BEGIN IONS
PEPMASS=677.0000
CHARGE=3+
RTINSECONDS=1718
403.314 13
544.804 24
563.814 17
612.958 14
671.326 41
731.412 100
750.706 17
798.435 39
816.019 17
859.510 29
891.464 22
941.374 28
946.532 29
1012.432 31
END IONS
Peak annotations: 731.41 (y6) | 671.33 (precursor-17^3) | 798.44 (y15^2) | 1012.43 (b10) | 946.53 (y8) | 859.51 (y7) | 941.37 (b9) | 544.80 (y10^2) | 891.46 (y17^2)
Putative peptide: C(cam)SDAHAIADAASKSEINLR, probability 90%
Mods: carbamidomethylation on C1 | Formula: C82H137N27O31S | Monoisotopic mass: 2027.9695 Da | Precursor error: +4.3 ppm | Backbone bonds with an ion: 7 of 18 | Precursor neutral mass: 2027.978 Da

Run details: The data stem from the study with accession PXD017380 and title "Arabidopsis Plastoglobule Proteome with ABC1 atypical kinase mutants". The sample was prepared from Arabidopsis thaliana. Sample details: strain: Col-0; time: 2.5 weeks growth; medium: soil, 16 hour photoperiod. The sample was digested using trypsin. The instrument in this experiment was Q Exactive.